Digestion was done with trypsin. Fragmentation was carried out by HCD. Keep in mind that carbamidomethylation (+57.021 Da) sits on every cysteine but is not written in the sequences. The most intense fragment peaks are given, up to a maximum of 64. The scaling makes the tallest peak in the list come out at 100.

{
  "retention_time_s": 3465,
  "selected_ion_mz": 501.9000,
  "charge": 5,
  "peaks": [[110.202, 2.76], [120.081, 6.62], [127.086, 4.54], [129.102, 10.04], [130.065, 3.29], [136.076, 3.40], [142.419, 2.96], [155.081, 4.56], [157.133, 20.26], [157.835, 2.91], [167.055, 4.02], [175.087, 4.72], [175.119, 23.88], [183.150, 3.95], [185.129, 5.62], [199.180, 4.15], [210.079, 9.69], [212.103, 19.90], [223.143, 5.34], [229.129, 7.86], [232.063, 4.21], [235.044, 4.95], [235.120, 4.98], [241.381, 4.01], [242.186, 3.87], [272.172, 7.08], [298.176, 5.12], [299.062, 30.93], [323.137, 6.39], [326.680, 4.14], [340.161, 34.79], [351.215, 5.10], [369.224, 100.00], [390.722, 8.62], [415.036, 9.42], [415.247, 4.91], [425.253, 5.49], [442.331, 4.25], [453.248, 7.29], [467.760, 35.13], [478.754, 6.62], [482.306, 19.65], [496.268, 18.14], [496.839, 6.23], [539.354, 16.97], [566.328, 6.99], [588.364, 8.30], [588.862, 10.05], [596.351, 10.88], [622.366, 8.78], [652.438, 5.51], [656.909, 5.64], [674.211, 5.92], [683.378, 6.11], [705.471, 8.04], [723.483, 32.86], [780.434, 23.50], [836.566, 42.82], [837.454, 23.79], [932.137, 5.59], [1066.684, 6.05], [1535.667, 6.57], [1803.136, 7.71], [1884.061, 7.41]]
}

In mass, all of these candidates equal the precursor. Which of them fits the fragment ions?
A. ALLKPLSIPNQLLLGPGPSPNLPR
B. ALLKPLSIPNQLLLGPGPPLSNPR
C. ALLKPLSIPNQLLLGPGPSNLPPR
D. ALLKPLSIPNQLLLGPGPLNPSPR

Final answer: C, ALLKPLSIPNQLLLGPGPSNLPPR. Count the b and y ions that match: 13 for A, 12 for B, 15 for C and 12 for D.

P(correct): 0.90
Assignments: internal-GP-CO (127.086), internal-GP (155.081), a2 (157.133), y1 (175.119), b2 (185.129), internal-PN (212.103), internal-LK (242.186), y2 (272.172), internal-PLS (298.176), internal-PNQ (340.161), y3-H2O (351.215), y3 (369.224), y7++ (390.722), internal-IPNQ (453.248), y9++ (467.760), y4 (482.306), y10++ (496.268), internal-PNQLL (566.328), b11++ (588.364), b11++ M+1 (588.862), y5 (596.351), y6 (683.378), b7-H2O (705.471), b7 (723.483), y7 (780.434), b8 (836.566), y8 (837.454)